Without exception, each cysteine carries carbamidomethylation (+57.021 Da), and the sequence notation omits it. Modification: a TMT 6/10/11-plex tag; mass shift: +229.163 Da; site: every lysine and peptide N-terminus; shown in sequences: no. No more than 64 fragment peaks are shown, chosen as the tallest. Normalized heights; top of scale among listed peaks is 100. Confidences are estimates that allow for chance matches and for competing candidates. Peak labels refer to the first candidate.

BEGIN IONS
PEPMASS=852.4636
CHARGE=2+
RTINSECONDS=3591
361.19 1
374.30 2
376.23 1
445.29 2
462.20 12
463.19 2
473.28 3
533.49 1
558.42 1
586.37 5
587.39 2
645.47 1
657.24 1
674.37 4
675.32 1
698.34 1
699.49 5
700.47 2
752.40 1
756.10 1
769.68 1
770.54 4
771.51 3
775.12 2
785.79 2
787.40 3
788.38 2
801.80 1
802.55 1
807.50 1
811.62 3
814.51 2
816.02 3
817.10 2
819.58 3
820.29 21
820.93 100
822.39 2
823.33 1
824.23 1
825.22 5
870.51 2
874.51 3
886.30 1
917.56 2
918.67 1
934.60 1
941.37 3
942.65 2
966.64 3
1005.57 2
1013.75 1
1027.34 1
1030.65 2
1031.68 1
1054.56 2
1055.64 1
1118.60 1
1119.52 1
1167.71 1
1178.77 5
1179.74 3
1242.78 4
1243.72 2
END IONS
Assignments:
462.20,y4
674.37,y6 +PD
787.40,y7 +L
1005.57,y9 +AM(ox)
473.28,b3 +GSV
586.37,b4 +I
699.49,b5 +L
770.54,b6 +A
917.56,b7 +M(ox)
1030.65,b8 +L
1242.78,b10 +PD
463.19,y4 isotope
587.39,b4 isotope
675.32,y6 isotope
700.47,b5 isotope
771.51,b6 isotope
918.67,b7 isotope
1031.68,b8 isotope
1243.72,b10 isotope
Candidate peptides:
- GSVILAM(ox)LPDTGER | high
Modified residues: oxidation on M7
Molecular formula: C70[13C]4H127N18[15N]O24S
Theoretical neutral mass: 1702.9127 Da
Precursor error: -0.0 ppm
Intensity explained: 24%
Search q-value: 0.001
Protein: Tryptophan synthase beta chain-like PALP domain-containing protein (PECAL_2P12200, A0A8J2WTY2)
Protein positions: 378-391
Protein's organism: Pelagomonas calceolata
Observed mass: 1702.913 Da
Residues the ladder does not order: G1-V3, P9-D10, T11-R14

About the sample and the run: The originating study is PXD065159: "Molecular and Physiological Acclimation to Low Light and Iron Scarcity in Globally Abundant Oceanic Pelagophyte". The sample was obtained from Pelagomonas calceolata. Recorded for this sample: strain: CCMP1756; material: cells; medium: Aquil synthetic seawater; mixed conditions: iron replete, deplete and resupply at high and low light, day and night, plus pooled reference; fraction: 10. The digesting enzyme was trypsin. Mass spectrometer LTQ Orbitrap Velos, fragmentation CID. The fragment scans are low resolution (about ±0.5 m/z).